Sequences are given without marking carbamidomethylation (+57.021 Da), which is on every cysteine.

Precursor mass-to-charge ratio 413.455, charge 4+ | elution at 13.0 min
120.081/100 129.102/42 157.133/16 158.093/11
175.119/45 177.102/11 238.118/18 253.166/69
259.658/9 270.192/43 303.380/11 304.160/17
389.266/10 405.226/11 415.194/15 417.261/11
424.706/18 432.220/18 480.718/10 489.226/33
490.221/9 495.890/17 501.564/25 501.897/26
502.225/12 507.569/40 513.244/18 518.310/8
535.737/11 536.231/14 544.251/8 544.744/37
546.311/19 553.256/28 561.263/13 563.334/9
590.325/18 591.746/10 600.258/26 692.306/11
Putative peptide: LRFEQERMEQER
Confidence in the match: 0.99
Close rivals: none
Share of listed intensity explained: 59%
Bond coverage: 11 of 11
From protein: Drebrin (DBN1, Q16643)
Residues: 204-215
Neutral mass: 1649.791 Da
Order not fixed by the main ion series: none
Interpreted peaks:
120.081/100[immonium F] 129.102/42[n/a] 157.133/16[n/a] 158.093/11[y1-NH3]
175.119/45[y1] 177.102/11[n/a] 238.118/18[n/a] 253.166/69[b2-NH3]
259.658/9[n/a] 270.192/43[b2] 303.380/11[n/a] 304.160/17[y2]
389.266/10[a3] 405.226/11[n/a] 415.194/15[y3-NH3] 417.261/11[b3]
424.706/18[y6^2+] 432.220/18[y3] 480.718/10[y7-NH3^2+] 489.226/33[y7^2+]
490.221/9[n/a] 495.890/17[n/a] 501.564/25[n/a] 501.897/26[n/a]
502.225/12[n/a] 507.569/40[n/a] 513.244/18[y11^3+] 518.310/8[n/a]
535.737/11[n/a] 536.231/14[n/a] 544.251/8[y8-H2O^2+] 544.744/37[y8-NH3^2+]
546.311/19[n/a] 553.256/28[y8^2+] 561.263/13[y4] 563.334/9[n/a]
590.325/18[n/a] 591.746/10[n/a] 600.258/26[n/a] 692.306/11[y5]

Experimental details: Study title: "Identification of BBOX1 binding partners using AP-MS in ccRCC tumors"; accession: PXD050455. Sample from Homo sapiens. Recorded for this sample: material: cell-derived xenograft tumor; extract: HA-agarose immunoprecipitate, tryptic digest. Proteolysis was carried out with trypsin. Acquisition details: instrument Q Exactive HF, fragmentation HCD.